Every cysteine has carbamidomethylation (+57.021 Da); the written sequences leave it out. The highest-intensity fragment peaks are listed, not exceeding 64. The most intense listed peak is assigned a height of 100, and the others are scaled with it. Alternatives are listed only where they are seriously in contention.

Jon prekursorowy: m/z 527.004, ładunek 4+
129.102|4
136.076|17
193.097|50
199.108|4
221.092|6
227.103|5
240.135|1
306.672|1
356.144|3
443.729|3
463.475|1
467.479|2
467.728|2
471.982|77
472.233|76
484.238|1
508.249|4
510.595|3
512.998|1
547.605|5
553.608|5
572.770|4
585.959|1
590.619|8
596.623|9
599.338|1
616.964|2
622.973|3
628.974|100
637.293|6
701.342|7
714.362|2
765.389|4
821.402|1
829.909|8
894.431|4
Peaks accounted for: y8(2+) 443.729, y9(2+) +E 508.249, y10(2+) +E 572.770, y11(2+) +E 637.293, y12(2+) +K 701.342, y13(2+) +K 765.389, y13(3+) 510.595, y14(2+) +E 829.909, y14(3+) 553.608, y15(2+) +E 894.431, y15(3+) 596.623, y16(3+) +P 628.974, y16(4+) 471.982, b2 +GY 221.092, y2-H2O 227.103, y14-NH3(2+) 821.402, b8-H2O(2+) 472.233, a2 193.097, int PEE 356.144, int PEEK 484.238, immonium Y 136.076
Peptide: GYPEEKKEEEGSANRRPE
Chance of being right: 0.99
Next best: none close
PTMs: none
Intensity explained: 91%
Cleavages seen: 9 of 17
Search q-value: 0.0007
Protein match: Chromogranin-A (CHGA, P10645)
Position in protein: 413-430
Measured neutral mass: 2103.987 Da
Residues whose order the peaks leave open: G1-Y2, G11-E18

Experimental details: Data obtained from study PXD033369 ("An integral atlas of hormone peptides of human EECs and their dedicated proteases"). Material from Homo sapiens was analysed. Experimental condition: genotype: wild type. Peptides analyzed as is, no protease digest. Acquired on Orbitrap Exploris 480.